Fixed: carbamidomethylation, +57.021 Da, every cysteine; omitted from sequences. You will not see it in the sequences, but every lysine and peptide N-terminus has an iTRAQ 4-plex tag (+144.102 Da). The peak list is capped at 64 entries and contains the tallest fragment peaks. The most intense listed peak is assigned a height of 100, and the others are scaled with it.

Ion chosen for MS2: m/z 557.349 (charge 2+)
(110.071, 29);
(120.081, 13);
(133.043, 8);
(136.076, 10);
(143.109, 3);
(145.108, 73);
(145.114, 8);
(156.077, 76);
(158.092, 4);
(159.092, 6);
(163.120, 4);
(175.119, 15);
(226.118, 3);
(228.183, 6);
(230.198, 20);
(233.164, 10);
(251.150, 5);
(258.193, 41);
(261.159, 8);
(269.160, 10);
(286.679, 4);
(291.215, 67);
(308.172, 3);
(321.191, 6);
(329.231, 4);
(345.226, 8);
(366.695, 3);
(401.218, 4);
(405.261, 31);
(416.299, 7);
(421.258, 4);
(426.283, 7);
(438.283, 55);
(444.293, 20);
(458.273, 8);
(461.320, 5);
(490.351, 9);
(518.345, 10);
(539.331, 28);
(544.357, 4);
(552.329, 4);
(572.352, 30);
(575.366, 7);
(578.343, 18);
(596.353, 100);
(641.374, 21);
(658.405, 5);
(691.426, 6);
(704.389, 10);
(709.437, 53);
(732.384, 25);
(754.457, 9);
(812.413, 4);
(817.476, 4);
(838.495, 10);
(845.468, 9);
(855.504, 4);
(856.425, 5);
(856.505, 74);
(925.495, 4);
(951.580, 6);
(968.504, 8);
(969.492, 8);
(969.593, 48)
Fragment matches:
imm F	120.081
whole tag	145.108
a1	230.198
int FI-CO	233.164
b1	258.193
int FI	261.159
y1	291.215
b2	405.261
y2-NH3	421.258
y2	438.283
a3	490.351
b3	518.345
y3	539.331
b4	575.366
y4-H2O	578.343
y4	596.353
b5-H2O	658.405
y5-H2O	691.426
y5	709.437
y6-H2O	838.495
y6	856.505
Best match: IFIGTFK 0.99
Modified residues: only the fixed ones
Formula: C50[13C]6H88N10[15N]2O11
Monoisotopic mass: 1112.6838 Da
Measured neutral mass: 1112.683 Da
Order taken from the database: none

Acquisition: The sample is from Mus musculus. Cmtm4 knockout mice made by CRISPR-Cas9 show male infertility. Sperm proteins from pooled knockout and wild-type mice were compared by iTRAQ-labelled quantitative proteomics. Sample details: material: sperm; itraq mix: Cmtm4 knockout and wild type. The protease here was trypsin. The experiment used Q Exactive as its mass spectrometer.